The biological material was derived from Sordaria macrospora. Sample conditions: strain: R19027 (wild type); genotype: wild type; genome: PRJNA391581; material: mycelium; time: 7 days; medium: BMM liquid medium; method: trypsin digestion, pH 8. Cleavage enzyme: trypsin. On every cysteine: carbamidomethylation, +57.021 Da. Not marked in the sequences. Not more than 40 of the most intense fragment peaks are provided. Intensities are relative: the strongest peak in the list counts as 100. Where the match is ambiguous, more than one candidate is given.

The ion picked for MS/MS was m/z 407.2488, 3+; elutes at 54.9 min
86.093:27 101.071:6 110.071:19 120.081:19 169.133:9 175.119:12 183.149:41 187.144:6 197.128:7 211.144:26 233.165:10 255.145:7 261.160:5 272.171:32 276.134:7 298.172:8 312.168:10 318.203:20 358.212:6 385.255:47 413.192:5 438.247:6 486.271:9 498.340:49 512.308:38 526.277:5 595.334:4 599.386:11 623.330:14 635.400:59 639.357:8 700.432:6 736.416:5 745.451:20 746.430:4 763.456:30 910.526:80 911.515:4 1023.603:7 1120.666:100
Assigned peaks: y1 175.119, y2 272.171, y3 385.255, y4 498.340, y5 635.400, y5^2 318.203, y6 763.456, y7 910.526, y8 1023.603, y8^2 512.308, y9 1120.666, b2 197.128, y2-NH3 255.145, y6-NH3 746.430, a2 169.133, internal-PL-CO 183.149, internal-PL 211.144, internal-LF-CO 233.165, internal-LF 261.160, internal-FQ 276.134, internal-PLF 358.212, internal-FQH 413.192, internal-PLFQ 486.271, internal-LFQH 526.277, internal-PLFQH 623.330, internal-PLFQHL 736.416, imm Q 101.071, imm H 110.071, imm F 120.081
Top hit: VPLFQHLLPR (almost certain)
Backbone bonds with an ion: 9 of 9
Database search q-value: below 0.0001
Protein: Alpha-1,4 glucan phosphorylase (SMACR_09126, A0A8S8ZGG3)
Location: 439-448
Protein's organism: Sordaria macrospora
Precursor neutral mass: 1218.725 Da
Specificity: one end was not made by the enzyme
Order not shown by the fragments: none